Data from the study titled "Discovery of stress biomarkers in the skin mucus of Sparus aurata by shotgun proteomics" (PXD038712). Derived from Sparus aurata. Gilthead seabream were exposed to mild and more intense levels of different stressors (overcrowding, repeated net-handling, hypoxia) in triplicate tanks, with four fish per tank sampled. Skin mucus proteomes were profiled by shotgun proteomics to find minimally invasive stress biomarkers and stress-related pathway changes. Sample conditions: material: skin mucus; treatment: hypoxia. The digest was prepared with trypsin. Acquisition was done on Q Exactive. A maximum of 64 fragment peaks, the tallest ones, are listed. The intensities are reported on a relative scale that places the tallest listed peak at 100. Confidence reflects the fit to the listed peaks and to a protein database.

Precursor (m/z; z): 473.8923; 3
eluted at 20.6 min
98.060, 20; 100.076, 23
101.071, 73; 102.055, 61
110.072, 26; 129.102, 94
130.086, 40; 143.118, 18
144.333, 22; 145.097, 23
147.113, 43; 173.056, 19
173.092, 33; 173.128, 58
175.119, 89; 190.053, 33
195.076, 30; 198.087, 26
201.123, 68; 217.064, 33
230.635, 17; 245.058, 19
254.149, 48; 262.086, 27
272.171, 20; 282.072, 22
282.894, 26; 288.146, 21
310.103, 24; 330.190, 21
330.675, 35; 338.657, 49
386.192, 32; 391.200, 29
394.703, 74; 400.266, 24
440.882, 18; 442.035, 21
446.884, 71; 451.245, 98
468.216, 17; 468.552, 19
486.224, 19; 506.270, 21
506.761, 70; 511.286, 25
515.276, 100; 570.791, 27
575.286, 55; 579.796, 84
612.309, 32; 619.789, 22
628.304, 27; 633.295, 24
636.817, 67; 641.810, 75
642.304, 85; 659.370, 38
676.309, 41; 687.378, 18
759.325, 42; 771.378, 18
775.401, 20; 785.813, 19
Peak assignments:
immonium Q 101.071
immonium E 102.055
y1 175.119
b2-CH4SO 198.087
y3++ 230.635
b2-NH3 245.058
b2 262.086
y5++ 330.675
y6-NH3++ 386.192
y6++ 394.703
y7++ 451.245
precursor-NH3+++ 468.216
precursor-NH3+++ isotope 468.552
y8-H2O++ 506.270
y8-NH3++ 506.761
y8++ 515.276
y9-H2O++ 570.791
y9++ 579.796
y10-NH3++ 628.304
y10++ 636.817
y6-NH3 771.378
Call: M[+15.9949]NEQLQAERER, 99%
Modifications: oxidation on M1
Elemental formula: C55H94N20O22S
Monoisotopic mass: 1418.6572 Da
Error: -1.5 ppm
Source protein: AIG1-type G domain-containing protein (A0A671V8N3)
Residues: 250-260
Precursor neutral mass: 1418.655 Da